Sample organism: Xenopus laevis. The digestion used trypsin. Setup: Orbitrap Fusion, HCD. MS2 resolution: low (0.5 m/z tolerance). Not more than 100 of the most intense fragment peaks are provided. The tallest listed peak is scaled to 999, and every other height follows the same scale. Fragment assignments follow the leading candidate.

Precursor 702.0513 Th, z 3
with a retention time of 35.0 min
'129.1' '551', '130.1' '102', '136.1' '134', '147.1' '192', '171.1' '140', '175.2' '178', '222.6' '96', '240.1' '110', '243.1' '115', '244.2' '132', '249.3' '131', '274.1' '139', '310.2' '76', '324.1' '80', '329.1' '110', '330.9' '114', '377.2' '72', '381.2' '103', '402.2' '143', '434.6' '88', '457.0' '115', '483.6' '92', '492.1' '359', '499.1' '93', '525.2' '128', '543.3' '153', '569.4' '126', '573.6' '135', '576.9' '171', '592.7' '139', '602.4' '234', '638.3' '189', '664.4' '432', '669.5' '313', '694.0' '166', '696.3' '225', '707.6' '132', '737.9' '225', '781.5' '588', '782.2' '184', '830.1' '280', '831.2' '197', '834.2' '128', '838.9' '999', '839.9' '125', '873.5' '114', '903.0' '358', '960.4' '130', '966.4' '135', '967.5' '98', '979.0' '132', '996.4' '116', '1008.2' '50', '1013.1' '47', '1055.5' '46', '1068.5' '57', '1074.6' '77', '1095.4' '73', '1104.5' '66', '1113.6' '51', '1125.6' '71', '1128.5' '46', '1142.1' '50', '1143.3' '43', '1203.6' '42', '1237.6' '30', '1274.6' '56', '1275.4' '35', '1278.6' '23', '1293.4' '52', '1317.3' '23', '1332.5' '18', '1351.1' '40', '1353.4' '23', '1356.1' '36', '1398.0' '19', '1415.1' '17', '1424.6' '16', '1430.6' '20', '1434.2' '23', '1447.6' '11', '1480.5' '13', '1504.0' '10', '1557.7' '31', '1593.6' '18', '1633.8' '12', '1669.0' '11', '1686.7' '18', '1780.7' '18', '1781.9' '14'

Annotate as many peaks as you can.
y1 +R: 175.2
y3++ +LR: 222.6
y4 +E: 573.6
y12++: 737.9
y13++ +S: 781.5
y14++ +D: 838.9
y15++ +K: 903.0
y17++ +GE: 996.4
y17+++: 664.4
b2 +LG: 171.1
b5 +EKD: 543.3
y14-H2O++: 830.1
b5-H2O: 525.2
b10-NH3: 1104.5
y8++ or y12+++: 492.1
a6 or y15+++: 602.4
y10++ or b17-H2O+++: 638.3
precursor-H2O+++: 696.3
immonium Y: 136.1

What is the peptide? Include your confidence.
LGEKDSSLYKPALEELRR
Estimated probability: 0.99
Not ruled out: none

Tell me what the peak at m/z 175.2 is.
Peak m/z 175.2 -> y1: the last residue (R), charge 1+.

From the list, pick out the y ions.
y1, y3, y4, y12, y13, y14, y15 and y17.

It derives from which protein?
26S proteasome non-ATPase regulatory subunit 2 (XELAEV_18029543mg, A0A974CTG1), residues 58 to 75 (not unique: other genes encoding it, 2).